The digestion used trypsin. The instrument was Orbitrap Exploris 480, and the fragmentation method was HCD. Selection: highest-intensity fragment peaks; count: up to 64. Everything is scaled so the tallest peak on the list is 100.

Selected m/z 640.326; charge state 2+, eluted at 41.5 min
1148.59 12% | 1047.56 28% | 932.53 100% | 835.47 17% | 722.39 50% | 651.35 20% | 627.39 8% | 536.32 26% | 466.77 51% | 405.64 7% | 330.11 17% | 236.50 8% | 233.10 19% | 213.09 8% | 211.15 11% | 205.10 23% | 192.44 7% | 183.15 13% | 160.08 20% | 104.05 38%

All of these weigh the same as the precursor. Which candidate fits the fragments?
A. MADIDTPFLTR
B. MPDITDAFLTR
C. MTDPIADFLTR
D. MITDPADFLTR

C. Matches (b and y ions) = 2 for A, 3 for B, 9 for C and 4 for D.

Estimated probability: 99%
Annotation: 104.05 imm(M) | 183.15 internal PI-CO | 205.10 a2 | 211.15 internal PI | 213.09 internal DP | 233.10 b2 | 330.11 b3-H2O | 466.77 y8++ | 536.32 y4 | 651.35 y5 | 722.39 y6 | 835.47 y7 | 932.53 y8 | 1047.56 y9 | 1148.59 y10